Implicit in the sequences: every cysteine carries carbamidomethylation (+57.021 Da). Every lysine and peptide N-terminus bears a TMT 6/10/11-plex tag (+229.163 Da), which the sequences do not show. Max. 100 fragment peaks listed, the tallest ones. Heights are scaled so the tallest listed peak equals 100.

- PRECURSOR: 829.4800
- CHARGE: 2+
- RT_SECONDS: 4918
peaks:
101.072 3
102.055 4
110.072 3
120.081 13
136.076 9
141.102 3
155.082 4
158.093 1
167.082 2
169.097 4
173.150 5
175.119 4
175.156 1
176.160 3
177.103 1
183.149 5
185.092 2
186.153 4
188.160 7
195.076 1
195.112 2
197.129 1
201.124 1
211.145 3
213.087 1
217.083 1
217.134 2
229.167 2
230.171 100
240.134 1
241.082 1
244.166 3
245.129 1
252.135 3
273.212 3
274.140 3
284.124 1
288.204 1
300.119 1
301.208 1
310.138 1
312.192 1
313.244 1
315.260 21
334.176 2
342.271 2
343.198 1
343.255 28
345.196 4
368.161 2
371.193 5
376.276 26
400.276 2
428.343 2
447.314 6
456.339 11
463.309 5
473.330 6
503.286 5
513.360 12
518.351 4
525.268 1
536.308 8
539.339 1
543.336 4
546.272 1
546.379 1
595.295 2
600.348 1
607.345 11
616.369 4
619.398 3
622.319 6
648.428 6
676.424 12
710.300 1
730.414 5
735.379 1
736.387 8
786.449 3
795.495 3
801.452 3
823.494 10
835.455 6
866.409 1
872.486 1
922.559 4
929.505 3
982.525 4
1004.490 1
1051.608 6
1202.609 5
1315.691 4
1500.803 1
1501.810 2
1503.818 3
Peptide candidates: {"IIGYFVEACK": "secure, 99%"}
Mods: only the fixed ones
Elemental formula: C72[13C]8H126N14[15N]2O19S
Calculated monoisotopic mass: 1656.9315 Da
Backbone bonds with an ion: 9 of 9
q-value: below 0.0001
From protein: Titin (Ttn, A2ASS6)
Measured neutral mass: 1656.945 Da
Fragment ions: 102.055: imm(E), 120.081: imm(F), 136.076: imm(Y), 230.171: tag ion, 315.260: a1, 334.176: internal IGY, 343.255: b1, 368.161: internal GYF, 376.276: y1, 428.343: a2, 456.339: b2, 513.360: b3, 536.308: y2, 607.345: y3, 648.428: a4, 676.424: b4, 736.387: y4, 795.495: a5, 823.494: b5, 835.455: y5, 922.559: b6, 982.525: y6, 1051.608: b7, 1202.609: y8, 1315.691: y9

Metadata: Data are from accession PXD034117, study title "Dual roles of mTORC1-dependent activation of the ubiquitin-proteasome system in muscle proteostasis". The biological material was derived from Mus musculus. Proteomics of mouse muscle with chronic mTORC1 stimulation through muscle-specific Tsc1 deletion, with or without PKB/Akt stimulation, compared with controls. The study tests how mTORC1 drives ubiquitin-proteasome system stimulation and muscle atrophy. The digest was prepared with trypsin. Spectra from Q Exactive HF.